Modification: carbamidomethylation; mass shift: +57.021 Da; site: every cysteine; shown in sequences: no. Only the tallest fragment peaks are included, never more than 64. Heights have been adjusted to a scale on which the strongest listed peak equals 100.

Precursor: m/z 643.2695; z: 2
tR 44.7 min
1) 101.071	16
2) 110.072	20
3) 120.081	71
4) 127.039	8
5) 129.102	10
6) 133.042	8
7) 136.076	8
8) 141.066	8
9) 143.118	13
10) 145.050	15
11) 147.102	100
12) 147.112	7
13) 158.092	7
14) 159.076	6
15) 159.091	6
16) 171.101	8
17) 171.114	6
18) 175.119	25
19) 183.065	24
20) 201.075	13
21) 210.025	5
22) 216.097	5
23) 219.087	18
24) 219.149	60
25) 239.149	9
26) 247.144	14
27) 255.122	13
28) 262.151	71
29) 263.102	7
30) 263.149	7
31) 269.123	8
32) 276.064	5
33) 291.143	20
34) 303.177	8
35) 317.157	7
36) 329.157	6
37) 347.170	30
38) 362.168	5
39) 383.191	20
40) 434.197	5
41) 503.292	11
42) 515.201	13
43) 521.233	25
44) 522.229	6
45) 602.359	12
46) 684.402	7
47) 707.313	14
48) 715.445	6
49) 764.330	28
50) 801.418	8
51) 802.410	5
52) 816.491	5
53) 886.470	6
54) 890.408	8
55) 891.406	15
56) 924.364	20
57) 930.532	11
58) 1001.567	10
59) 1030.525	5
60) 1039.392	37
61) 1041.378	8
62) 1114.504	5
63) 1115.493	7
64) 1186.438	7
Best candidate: VFDCGWSGDSR
Match probability: 99%
PTMs: only the fixed ones
Molecular formula: C54H76N16O19S
Monoisotopic mass: 1284.5193 Da
Precursor error: +4.0 ppm
Explained intensity: 42%
Bond coverage: 9 of 10
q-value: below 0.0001
Species: Chlamydomonas reinhardtii
Order not fixed by the main ion series: G8-D9
Annotated peaks: [(120.081, "imm F"), (133.042, "imm C(cam)"), (158.092, "y_1-NH3"), (159.091, "imm W"), (175.119, "y_1"), (219.149, "a_2"), (247.144, "b_2"), (262.151, "y_2"), (263.102, "FD internal"), (276.064, "DC internal"), (362.168, "b_3"), (434.197, "y_4"), (521.233, "y_5"), (707.313, "y_6"), (764.330, "y_7"), (924.364, "y_8"), (1039.392, "y_9"), (1186.438, "y_10")]

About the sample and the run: Biological source: Chlamydomonas reinhardtii. Recorded for this sample: strain: 21gr (CC-1690, mt+); genotype: wild type; material: cilia. Peptides were generated by digestion with trypsin. The peptide ions were fragmented by HCD; the mass spectrometer was Q Exactive HF.